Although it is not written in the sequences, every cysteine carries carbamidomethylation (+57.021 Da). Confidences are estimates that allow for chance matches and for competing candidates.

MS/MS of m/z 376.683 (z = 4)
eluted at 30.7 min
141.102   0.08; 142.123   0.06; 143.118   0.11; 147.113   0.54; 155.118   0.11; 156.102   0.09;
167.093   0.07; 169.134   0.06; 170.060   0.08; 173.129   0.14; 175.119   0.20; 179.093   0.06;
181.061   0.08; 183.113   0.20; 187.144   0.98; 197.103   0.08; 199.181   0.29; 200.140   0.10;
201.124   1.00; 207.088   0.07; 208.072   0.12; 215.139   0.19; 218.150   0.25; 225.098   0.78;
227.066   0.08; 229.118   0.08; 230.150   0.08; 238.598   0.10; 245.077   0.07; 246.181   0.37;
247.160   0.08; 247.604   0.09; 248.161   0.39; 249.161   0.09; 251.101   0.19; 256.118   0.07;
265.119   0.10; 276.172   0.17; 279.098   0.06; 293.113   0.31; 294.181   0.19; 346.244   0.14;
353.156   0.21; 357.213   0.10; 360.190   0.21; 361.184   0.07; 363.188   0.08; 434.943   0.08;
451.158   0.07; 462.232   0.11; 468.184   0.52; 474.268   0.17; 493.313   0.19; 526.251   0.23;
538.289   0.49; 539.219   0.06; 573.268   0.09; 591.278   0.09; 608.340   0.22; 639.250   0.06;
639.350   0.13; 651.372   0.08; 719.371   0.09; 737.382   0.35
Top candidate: SHQDADIEDFKAK (0.99)
Elemental formula: C64H98N18O24 | Theoretical neutral mass: 1502.7001 Da | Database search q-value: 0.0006 | Precursor neutral mass: 1502.703 Da
Assignments: y2-NH3 201.124, b2 225.098, y1 147.113, b4 468.184, y6 737.382, y2 218.150, y5 608.340, b3 353.156, y6-H2O++ 360.190, y4 493.313, y3 346.244, int(DFKA) 462.232, y2-H2O 200.140, y6-H2O 719.371, y4++ 247.160, a2 197.103, b4-NH3 451.158, b2-H2O 207.088, b5 539.219

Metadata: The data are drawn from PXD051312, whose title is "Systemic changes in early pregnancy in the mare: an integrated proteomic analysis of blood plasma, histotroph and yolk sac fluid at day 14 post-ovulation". Organism of origin: Equus caballus. Proteolytic enzyme: trypsin. The experiment used HCD for fragmentation.